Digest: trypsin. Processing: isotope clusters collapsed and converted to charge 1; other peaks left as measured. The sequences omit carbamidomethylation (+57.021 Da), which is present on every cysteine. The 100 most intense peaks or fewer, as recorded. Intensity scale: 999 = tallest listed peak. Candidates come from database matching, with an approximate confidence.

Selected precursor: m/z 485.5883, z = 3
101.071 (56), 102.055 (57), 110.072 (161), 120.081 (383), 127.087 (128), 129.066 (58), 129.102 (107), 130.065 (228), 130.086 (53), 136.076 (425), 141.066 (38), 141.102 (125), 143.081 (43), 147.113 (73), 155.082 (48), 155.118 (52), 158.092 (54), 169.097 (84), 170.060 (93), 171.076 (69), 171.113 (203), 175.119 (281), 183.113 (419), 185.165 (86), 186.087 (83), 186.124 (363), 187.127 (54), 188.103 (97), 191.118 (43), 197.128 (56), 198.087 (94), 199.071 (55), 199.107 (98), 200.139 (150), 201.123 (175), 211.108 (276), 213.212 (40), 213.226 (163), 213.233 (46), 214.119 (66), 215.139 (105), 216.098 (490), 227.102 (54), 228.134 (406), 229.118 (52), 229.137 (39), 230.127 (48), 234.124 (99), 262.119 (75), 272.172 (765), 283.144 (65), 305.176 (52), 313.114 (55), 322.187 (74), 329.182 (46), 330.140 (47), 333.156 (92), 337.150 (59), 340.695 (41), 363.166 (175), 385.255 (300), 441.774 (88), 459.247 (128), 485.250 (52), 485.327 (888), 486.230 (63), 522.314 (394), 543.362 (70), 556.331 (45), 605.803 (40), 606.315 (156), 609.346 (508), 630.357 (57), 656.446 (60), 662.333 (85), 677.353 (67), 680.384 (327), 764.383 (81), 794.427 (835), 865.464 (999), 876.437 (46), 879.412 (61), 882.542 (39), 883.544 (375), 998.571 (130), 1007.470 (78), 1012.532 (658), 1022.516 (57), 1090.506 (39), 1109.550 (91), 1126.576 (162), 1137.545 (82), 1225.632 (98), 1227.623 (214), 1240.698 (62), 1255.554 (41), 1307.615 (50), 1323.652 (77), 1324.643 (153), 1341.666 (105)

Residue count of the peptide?
The peptide has 13 residues.

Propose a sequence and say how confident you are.
LNTNFANASHLPR (prob. 99%)

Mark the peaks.
immonium H = 110.072; immonium F = 120.081; y1-NH3 = 158.092; y1 = 175.119; AN internal = 186.087; NT-CO internal = 188.103; NT-H2O internal = 198.087; a2 = 200.139; b2-NH3 = 211.108; NT internal = 216.098; b2 = 228.134; b2 13C = 229.137; NF-CO internal = 234.124; NF internal = 262.119; y2 = 272.172; y5++ = 305.176; b3 = 329.182; NTN internal = 330.140; NFA internal = 333.156; y6++ = 340.695; TNF internal = 363.166; y3 = 385.255; y4 = 522.314; y11-NH3++ = 605.803; y5 = 609.346; y12-H2O++ = 662.333; y6 = 680.384; y7 = 794.427; y8 = 865.464; y9 = 1012.532; y10-NH3 = 1109.550; y10 = 1126.576; y11 = 1227.623; y12-H2O = 1323.652; y12-NH3 = 1324.643; y12 = 1341.666

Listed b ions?
b2 and b3.

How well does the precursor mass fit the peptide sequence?
Referenced to the computed m/z of 485.5881, the error is +0.3 ppm.